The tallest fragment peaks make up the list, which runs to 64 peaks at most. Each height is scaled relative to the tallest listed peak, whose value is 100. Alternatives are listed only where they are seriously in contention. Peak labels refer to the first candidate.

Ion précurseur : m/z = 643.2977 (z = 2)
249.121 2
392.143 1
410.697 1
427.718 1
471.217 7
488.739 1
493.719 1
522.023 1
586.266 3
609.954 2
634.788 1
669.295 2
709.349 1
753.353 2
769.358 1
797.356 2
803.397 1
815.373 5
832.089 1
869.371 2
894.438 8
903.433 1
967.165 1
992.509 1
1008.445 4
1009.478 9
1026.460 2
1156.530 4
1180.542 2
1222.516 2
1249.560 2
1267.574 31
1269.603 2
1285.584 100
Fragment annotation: 249.121 a2; 392.143 b3; 410.697 y9-NH3++; 471.217 y6; 797.356 b7-H2O; 815.373 b7; 894.438 y10; 1008.445 b10-H2O; 1026.460 b10; 1156.530 y12; 1180.542 b12
Possible sequences:
- EFDGKTHPGGPGS - near certain, 99%
Modified residues: none | Formula: C55H80N16O20 | Calculated mass: 1284.5735 Da | Mass error: +5.7 ppm | Intensity explained: 19% | Bond coverage: 5 of 12 | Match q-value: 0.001 | Peptide ends: one end was not made by the enzyme

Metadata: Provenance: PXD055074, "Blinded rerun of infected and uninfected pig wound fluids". The sample is from Sus scrofa domesticus. Conditions of this sample: material: wound fluid from dressing; time: 24 hours post infection (day 1); extract: endogenous peptides (30 kDa filtrate). The proteins underwent trypsin digestion. The instrument in this experiment was timsTOF HT.